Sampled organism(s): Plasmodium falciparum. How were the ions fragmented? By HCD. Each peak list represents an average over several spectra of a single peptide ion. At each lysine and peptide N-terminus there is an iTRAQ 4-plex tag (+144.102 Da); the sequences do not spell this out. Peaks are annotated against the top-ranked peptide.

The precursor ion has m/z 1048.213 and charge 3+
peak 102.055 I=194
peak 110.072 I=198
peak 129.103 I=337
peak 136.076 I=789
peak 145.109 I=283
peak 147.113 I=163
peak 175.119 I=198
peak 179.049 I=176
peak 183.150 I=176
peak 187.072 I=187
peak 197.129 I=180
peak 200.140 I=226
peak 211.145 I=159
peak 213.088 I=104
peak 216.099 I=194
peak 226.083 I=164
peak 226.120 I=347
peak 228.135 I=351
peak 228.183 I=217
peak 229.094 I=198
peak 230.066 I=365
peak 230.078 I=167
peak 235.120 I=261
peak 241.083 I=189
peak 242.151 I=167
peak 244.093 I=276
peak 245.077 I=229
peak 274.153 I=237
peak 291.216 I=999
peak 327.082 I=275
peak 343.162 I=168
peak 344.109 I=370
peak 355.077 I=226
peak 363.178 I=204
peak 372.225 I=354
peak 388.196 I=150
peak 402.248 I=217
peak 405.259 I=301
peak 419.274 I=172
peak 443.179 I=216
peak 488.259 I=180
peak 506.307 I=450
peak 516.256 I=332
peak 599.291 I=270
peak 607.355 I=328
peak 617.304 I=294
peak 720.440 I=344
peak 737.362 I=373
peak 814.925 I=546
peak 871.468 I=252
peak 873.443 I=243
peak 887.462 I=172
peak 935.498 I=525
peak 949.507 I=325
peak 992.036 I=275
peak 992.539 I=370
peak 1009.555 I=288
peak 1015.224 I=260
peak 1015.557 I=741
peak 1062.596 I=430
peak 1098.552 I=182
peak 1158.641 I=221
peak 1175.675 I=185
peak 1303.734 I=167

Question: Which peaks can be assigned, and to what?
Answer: 291.216 y1, 419.274 y2, 506.307 y3, 607.355 y4, 720.440 y5, 949.507 y7, 1062.596 y8, 1175.675 y9, 1303.734 y10, 274.153 b1, 388.196 b2, 516.256 b3, 617.304 b4, 402.248 y2-NH3, 599.291 b4-H2O, 1098.552 b9-H3PO4, 814.925 b12-H3PO4²⁺, 871.468 b13-H3PO4²⁺, 935.498 b14-H3PO4²⁺, 992.036 b15-H3PO4²⁺, 488.259 a3, 1015.557 prec-H3PO4³⁺, 187.072 internal AD, 200.140 internal LN-CO, 216.099 internal SQ, 228.135 internal LN, 230.078 internal ND, 242.151 internal IQ, 245.077 internal DE, 343.162 internal LND, 102.055 imm E, 145.109 cleaved tag, 992.539 b15-H3PO4²⁺ 13C

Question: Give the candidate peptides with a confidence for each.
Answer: ENQTIS[Phospho]LADEKEIQILNDLTSQK - 90%; ENQT[Phospho]ISLADEKEIQILNDLTSQK - 5%
These differ only in where the modification sits.

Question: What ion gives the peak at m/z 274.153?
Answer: m/z: 274.153 | Ion: b1 | Description: the first residue (E), charge 1+

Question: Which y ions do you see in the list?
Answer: y1, y2, y3, y4, y5, y7, y8, y9 and y10.

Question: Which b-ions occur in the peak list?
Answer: b1, b2, b3 and b4.